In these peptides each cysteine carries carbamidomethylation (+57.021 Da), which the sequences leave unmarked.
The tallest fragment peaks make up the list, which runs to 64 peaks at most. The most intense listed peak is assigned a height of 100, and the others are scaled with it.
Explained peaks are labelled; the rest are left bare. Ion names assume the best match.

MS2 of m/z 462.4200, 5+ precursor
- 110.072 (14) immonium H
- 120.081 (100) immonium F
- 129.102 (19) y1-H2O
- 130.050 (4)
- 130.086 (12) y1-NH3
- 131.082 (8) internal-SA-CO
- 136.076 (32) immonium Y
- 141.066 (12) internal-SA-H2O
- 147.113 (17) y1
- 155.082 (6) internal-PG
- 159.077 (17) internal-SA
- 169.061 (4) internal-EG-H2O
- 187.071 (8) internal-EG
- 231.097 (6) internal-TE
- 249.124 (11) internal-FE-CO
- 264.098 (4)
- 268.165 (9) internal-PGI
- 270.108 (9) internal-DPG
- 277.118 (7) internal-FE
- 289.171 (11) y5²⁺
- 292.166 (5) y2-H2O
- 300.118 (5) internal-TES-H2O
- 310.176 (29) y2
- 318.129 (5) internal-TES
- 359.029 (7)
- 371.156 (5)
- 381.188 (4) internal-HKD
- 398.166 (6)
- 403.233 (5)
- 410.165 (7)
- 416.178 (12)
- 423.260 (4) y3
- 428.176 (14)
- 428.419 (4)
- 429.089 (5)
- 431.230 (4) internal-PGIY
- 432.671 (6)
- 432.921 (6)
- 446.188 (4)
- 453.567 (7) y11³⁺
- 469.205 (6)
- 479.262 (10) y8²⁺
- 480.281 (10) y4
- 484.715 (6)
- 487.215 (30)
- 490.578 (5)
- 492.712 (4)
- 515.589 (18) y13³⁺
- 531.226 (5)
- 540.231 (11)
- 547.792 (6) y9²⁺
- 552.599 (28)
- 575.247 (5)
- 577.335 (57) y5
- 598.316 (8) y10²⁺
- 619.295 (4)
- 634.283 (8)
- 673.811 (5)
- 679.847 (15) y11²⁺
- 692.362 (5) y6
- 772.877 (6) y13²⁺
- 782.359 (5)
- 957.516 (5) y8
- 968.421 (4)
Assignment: [+42.0106]-GTESAFEGEYTHHKDPGIYK
Assignment confidence: 0.90
Modifications: acetylation on the N-terminus
Precursor error: +8.3 ppm
Cleavages seen: 11 of 19
Protein: Methionine-R-sulfoxide reductase B3 (MSRB3, Q8IXL7)
Residues: 66-85

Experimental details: The sample is from Homo sapiens. Proteins were proteolysed with trypsin. Spectra were acquired by HCD fragmentation.